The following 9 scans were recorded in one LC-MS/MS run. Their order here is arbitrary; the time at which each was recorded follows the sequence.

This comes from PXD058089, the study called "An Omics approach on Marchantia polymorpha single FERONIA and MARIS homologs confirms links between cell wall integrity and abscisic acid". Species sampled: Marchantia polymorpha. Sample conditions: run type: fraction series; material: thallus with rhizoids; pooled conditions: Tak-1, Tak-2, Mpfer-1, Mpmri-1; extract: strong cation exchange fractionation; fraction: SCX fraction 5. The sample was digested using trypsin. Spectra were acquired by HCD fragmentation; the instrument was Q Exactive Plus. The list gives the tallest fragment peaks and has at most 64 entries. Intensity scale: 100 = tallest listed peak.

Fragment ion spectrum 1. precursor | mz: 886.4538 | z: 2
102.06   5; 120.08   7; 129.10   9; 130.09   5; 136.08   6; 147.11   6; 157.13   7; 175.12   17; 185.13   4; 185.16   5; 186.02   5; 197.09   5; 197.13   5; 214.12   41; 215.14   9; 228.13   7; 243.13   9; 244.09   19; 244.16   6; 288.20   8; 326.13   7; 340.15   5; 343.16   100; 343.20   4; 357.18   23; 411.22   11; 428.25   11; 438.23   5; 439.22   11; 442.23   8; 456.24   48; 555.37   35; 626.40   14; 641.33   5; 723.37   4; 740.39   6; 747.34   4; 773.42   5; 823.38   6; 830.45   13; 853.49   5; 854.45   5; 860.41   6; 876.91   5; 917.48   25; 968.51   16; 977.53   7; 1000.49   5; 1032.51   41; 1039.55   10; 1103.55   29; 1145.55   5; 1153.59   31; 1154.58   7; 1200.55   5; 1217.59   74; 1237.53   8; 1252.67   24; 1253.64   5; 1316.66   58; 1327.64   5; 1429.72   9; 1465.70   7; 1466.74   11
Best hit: VNEIVNADSGM(+15.99)APGLLR - 99%
Fragment annotation:
102.06	immonium E
175.12	y1
197.09	b2-NH3
214.12	b2
215.14	int(EI-CO)
243.13	int(EI)
244.09	int(NE)
288.20	y2
326.13	b3-NH3
343.16	b3
357.18	int(NEI)
428.25	a4
438.23	b4-H2O
439.22	b4-NH3
456.24	b4
626.40	y6
723.37	b7-NH3
740.39	b7
830.45	y8
853.49	y9-CH4SO
854.45	prec-CH4SO++
917.48	y9
968.51	y10-CH4SO
1032.51	y10
1039.55	y11-CH4SO
1103.55	y11
1153.59	y12-CH4SO
1217.59	y12
1252.67	y13-CH4SO
1316.66	y13
Retention time: 73.2 min

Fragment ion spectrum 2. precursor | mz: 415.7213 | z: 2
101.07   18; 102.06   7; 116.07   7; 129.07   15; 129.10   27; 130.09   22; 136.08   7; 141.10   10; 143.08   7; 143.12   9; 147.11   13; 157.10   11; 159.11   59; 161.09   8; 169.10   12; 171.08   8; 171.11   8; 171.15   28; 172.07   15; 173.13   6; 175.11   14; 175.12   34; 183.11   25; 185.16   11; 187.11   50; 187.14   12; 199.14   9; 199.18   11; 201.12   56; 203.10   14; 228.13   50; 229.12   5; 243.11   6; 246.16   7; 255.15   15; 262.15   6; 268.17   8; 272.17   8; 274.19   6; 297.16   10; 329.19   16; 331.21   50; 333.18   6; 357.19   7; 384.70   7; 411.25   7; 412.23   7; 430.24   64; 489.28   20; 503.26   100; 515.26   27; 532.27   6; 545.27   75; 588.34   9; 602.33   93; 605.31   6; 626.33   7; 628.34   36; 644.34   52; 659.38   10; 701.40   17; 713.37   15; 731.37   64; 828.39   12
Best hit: VSVDGTPR - 99%
Fragment annotation:
159.11	a2
169.10	b2-H2O
175.12	y1
187.11	b2
255.15	y2-NH3
268.17	b3-H2O
272.17	y2
412.23	y4-H2O
430.24	y4
545.27	y5
644.34	y6
731.37	y7
Retention time: 19.8 min

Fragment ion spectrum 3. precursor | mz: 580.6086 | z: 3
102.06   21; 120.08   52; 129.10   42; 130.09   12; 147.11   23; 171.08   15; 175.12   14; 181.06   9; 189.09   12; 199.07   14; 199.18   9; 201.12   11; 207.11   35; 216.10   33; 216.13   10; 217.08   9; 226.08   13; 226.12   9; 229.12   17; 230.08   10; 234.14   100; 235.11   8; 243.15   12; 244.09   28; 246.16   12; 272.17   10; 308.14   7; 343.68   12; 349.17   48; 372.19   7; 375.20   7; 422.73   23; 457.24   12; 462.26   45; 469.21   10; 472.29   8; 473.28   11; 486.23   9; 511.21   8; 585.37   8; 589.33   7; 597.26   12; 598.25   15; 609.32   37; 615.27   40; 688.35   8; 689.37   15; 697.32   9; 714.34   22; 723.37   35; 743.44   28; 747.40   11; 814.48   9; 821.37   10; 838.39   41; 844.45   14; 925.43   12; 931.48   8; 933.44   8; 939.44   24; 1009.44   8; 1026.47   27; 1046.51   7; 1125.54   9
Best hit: NENKEVSTDNFLDSK - 98%
Fragment annotation:
102.06	immonium E
120.08	immonium F
129.10	y1-H2O
130.09	y1-NH3
147.11	y1
171.08	int(ST-H2O)
189.09	int(ST)
199.07	int(TD-H2O)
201.12	int(EV-CO)
216.10	a2
216.13	y2-H2O
217.08	int(TD)
226.08	b2-H2O
229.12	int(EV)
230.08	int(DN)
234.14	y2
235.11	b4-NH3++
243.15	int(NK)
244.09	b2
308.14	b5++
349.17	y3
372.19	int(ENK)
375.20	int(NFL)
462.26	y4
469.21	b4-NH3
486.23	b4
597.26	b5-H2O
598.25	b5-NH3
609.32	y5
615.27	b5
697.32	b6-NH3
714.34	b6
723.37	y6
821.37	y7-NH3
838.39	y7
939.44	y8
1009.44	y9-NH3
1026.47	y9
1125.54	y10
Retention time: 46.5 min

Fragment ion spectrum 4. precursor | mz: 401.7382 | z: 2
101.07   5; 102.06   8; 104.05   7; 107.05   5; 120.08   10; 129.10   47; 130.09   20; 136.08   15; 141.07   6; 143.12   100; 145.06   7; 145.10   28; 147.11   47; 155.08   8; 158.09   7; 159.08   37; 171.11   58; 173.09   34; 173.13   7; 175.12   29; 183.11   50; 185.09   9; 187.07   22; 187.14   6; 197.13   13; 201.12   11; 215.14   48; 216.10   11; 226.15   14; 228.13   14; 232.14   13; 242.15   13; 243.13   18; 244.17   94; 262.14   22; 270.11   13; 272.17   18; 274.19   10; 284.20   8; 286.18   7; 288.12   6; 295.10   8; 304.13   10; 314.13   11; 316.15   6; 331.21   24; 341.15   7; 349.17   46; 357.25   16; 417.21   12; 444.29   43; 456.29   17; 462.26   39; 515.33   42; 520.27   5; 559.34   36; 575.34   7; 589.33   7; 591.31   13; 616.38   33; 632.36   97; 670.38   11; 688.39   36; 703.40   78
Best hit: VAGILSDK - 99%
Fragment annotation:
129.10	y1-H2O
130.09	y1-NH3
143.12	a2
147.11	y1
171.11	b2
228.13	b3
242.15	int(AGI)
262.14	y2
284.20	int(GIL)
316.15	int(LSD)
349.17	y3
462.26	y4
575.34	y5
632.36	y6
703.40	y7
Retention time: 34.8 min

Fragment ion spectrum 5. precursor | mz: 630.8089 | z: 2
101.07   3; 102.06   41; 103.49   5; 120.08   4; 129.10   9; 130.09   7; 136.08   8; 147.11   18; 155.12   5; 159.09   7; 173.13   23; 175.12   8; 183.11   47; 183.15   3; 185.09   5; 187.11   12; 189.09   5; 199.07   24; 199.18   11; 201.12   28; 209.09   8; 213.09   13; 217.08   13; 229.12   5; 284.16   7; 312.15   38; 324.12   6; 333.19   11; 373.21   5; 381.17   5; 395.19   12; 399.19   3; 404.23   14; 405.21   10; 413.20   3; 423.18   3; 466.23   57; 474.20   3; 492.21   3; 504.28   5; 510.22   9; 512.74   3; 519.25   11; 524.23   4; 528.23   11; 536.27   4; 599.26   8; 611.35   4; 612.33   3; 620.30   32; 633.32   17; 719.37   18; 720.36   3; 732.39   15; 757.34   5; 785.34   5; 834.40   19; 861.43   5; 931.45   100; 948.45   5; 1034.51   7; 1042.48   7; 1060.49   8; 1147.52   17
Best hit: LSEPDVTDAWK - 99%
Fragment annotation:
102.06	immonium E
129.10	y1-H2O
130.09	y1-NH3
147.11	y1
159.09	immonium W
173.13	a2
183.11	b2-H2O
185.09	int(PD-CO)
189.09	int(SE-CO)
199.07	int(SE-H2O)
201.12	b2
213.09	int(PD)
217.08	int(SE)
312.15	b3-H2O
333.19	y2
404.23	y3
413.20	int(PDVT)
466.23	y8++
474.20	int(TDAW)
519.25	y4
524.23	b5-H2O
528.23	int(PDVTD)
599.26	int(PDVTDA)
620.30	y5
719.37	y6
834.40	y7
931.45	y8
1042.48	y9-H2O
1060.49	y9
1147.52	y10
Retention time: 69.3 min

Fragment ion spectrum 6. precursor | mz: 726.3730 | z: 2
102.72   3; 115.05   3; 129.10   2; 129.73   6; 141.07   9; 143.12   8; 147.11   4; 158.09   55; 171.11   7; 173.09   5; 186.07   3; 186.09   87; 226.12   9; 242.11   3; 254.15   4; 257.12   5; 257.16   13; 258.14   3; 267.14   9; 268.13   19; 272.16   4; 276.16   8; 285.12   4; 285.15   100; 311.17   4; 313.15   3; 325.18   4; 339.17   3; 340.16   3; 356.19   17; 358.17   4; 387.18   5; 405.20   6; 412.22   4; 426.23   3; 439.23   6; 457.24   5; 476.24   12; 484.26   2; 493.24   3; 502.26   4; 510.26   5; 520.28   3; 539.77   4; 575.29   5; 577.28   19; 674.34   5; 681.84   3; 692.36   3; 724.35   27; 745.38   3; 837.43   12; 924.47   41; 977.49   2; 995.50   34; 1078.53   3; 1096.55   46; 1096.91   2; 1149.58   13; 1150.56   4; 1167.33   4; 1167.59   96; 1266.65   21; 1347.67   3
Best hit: NAVATASIFTAEEK - 99%
Fragment annotation:
129.10	y1-H2O
143.12	int(AV-CO)
147.11	y1
158.09	a2
171.11	int(AV)
173.09	int(AT)
186.09	b2
254.15	int(VAT-H2O)
257.16	a3
258.14	y2-H2O
267.14	b3-H2O
268.13	b3-NH3
272.16	int(VAT)
276.16	y2
285.15	b3
339.17	b4-NH3
356.19	b4
387.18	y3-H2O
405.20	y3
439.23	b5-H2O
457.24	b5
476.24	y4
510.26	b6-H2O
539.77	y10-H2O++
575.29	y11-H2O++
577.28	y5
724.35	y6
837.43	y7
924.47	y8
977.49	y9-H2O
995.50	y9
1078.53	y10-H2O
1096.55	y10
1149.58	y11-H2O
1150.56	y11-NH3
1167.59	y11
1266.65	y12
Retention time: 68.6 min

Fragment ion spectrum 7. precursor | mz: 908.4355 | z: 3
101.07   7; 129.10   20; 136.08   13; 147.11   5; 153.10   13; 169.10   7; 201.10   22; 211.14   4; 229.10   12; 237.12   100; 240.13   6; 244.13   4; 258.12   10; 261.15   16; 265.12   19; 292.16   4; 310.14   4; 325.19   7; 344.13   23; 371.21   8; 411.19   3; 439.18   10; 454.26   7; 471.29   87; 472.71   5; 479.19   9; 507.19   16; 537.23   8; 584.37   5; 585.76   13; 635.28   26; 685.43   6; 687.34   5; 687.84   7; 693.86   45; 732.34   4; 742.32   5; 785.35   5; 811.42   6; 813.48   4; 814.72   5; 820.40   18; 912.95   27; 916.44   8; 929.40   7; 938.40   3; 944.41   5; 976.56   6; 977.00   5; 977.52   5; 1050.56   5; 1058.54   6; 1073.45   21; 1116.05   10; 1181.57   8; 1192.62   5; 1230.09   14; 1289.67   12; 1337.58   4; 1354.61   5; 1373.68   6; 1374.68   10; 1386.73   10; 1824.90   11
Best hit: TYPMDYKPPDEPPSEYQTIPLNK - 99%
Fragment annotation:
101.07	immonium Q
129.10	y1-H2O
136.08	immonium Y
147.11	y1
201.10	int(PM-CO)
211.14	int(IP)
229.10	int(PM)
237.12	a2
244.13	y2-NH3
261.15	y2
265.12	b2
292.16	int(YK)
310.14	int(PPD)
325.19	int(PLN)
344.13	int(PMD)
411.19	int(EPPS)
439.18	int(PPDE)
454.26	y4-NH3
471.29	y4
507.19	int(YPMD)
584.37	y5
635.28	int(PMDYK)
693.86	y12++
732.34	int(PMDYKP)
813.48	y7
820.40	y21+++
912.95	y16++
977.00	y17++
1058.54	y18++
1116.05	y19++
1181.57	y20++
1192.62	y10
1230.09	y21++
1289.67	y11
1337.58	b11
1386.73	y12
1824.90	y16
Retention time: 78.0 min

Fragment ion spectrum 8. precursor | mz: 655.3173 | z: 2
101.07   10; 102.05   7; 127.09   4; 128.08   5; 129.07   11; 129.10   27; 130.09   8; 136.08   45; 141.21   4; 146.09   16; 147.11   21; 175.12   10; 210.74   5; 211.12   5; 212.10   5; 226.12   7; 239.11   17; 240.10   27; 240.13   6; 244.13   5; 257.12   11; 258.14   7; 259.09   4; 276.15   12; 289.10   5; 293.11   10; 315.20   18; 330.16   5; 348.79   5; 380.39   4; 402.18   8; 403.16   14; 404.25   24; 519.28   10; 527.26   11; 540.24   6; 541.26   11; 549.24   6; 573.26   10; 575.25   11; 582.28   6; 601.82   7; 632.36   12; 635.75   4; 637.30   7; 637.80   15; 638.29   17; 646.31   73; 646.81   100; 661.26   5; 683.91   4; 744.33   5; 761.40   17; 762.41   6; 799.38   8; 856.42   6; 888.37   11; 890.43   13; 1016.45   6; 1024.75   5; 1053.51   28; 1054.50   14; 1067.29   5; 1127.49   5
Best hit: QQYEELDKEK - 99%
Fragment annotation:
101.07	a1
102.05	immonium E
129.10	y1-H2O
130.09	y1-NH3
136.08	immonium Y
147.11	y1
239.11	b2-H2O
240.10	b2-NH3
244.13	int(DK)
257.12	b2
258.14	y2-H2O
259.09	int(EE)
276.15	y2
293.11	int(YE)
402.18	b3-H2O
403.16	b3-NH3
404.25	y3
519.28	y4
527.26	y8++
573.26	b9-H2O++
582.28	y9-H2O++
632.36	y5
646.31	prec-H2O++
646.81	prec-NH3++
761.40	y6
888.37	b7-H2O
1053.51	y8
Retention time: 24.2 min

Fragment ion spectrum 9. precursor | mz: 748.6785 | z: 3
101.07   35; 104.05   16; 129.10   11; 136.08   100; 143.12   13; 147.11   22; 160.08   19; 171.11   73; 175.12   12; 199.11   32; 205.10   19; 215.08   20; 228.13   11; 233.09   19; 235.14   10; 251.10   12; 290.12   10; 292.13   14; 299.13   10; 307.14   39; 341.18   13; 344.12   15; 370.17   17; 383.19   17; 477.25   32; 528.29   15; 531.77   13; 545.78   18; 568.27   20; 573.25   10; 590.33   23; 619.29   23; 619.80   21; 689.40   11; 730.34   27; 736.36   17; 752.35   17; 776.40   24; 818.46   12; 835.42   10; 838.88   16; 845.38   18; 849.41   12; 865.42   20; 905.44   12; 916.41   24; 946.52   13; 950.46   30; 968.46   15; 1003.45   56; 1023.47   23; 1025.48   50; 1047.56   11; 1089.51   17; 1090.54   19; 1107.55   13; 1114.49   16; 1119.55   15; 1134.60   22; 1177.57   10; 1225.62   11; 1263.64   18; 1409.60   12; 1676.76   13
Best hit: TPPSNAPAVDYQSADSDHLMK - 99%
Fragment annotation:
101.07	immonium Q
104.05	immonium M
129.10	y1-H2O
136.08	immonium Y
147.11	y1
171.11	a2
199.11	b2
292.13	int(YQ)
299.13	int(PSN)
370.17	int(PSNA)
383.19	b4
528.29	y4
568.27	b6
736.36	b8
838.88	y15++
845.38	y7
916.41	y8
950.46	b10
1003.45	y9
1023.47	y19++
1114.49	y10-NH3
1409.60	y12
1676.76	y15
Retention time: 57.7 min